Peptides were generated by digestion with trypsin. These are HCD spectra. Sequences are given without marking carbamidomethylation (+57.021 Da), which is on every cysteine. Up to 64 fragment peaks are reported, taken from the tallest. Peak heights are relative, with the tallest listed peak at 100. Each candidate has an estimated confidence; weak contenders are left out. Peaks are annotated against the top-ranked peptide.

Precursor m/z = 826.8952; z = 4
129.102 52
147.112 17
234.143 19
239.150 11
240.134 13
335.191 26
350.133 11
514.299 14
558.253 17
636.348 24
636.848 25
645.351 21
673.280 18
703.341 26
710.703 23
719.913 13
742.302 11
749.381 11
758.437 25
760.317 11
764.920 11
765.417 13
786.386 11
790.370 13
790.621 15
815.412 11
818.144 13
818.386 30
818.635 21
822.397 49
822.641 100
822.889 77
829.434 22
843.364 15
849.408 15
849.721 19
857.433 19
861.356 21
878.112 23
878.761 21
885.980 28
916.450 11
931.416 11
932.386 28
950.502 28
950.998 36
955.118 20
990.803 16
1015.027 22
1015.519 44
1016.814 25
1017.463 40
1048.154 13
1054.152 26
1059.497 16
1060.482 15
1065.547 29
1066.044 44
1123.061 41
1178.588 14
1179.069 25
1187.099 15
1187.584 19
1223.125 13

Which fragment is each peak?
129.102 is y1-H2O+, 147.112 is y1+, 234.143 is y2+, 239.150 is b2-H2O+, 240.134 is b2-NH3+, 335.191 is y3+, 558.253 is b5+, 636.348 is y11++, 636.848 is y11++ 13C, 645.351 is y6+, 673.280 is b6+, 710.703 is y18+++, 742.302 is b7-H2O+, 758.437 is y7+, 760.317 is b7+, 764.920 is y13++, 765.417 is y13++ 13C, 815.412 is y21+++, 822.397 is p-H2O++++, 822.641 is p-NH3++++, 822.889 is p-NH3++++ 13C, 829.434 is y14++, 843.364 is b8-H2O+, 849.721 is b22+++, 861.356 is b8+, 878.112 is y23+++, 885.980 is y15++, 916.450 is y24+++, 932.386 is b9+, 950.502 is y16++, 950.998 is y16++ 13C, 990.803 is b26+++, 1015.027 is y17++, 1016.814 is y27+++, 1017.463 is b18++, 1059.497 is y28+++, 1065.547 is y18++, 1066.044 is y18++ 13C, 1123.061 is y19++, 1178.588 is y20-NH3++, 1187.099 is y20++

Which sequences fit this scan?
KQGEDN[Deamidated]STAQDTEELEKEIREDLPVNTSK
Confidence in the match: very high

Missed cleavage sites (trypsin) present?
3 found, after K1, K17 and R20.

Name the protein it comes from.
Protein LYRIC (MTDH, Q86UE4), residues 451 to 479.

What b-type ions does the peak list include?
b5, b6, b7, b8, b9, b18, b22 and b26.

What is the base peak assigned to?
The ion p-NH3++++ gives the peak at m/z 822.641; it corresponds to the whole peptide after loss of ammonia.